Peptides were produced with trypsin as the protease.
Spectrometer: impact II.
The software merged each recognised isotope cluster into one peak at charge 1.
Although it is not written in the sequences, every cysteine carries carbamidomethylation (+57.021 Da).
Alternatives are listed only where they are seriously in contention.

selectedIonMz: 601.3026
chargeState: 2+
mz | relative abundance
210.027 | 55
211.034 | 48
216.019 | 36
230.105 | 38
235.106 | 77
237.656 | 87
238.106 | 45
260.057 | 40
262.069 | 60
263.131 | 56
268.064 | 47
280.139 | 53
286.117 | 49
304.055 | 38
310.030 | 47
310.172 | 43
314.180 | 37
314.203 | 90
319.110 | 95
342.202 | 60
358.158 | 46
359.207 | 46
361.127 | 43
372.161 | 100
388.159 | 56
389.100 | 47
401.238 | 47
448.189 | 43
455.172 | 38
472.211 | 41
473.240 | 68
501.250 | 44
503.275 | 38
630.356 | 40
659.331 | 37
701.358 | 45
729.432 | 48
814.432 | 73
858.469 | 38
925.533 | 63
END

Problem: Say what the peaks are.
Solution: 310.172: y2 +YK, 473.240: y3 +Y, 701.358: y5 +DL, 814.432: y6 +L, 388.159: b3 +NCL, 501.250: b4 +L

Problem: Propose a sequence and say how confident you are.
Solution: NCLLDLYYK - 0.90

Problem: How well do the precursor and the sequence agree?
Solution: m/z calculated: 601.2997. Resulting error: +4.8 ppm.

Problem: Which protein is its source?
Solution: Mitochondrial translation factor ATP22 (ATP22, P50273), residues 471 to 479.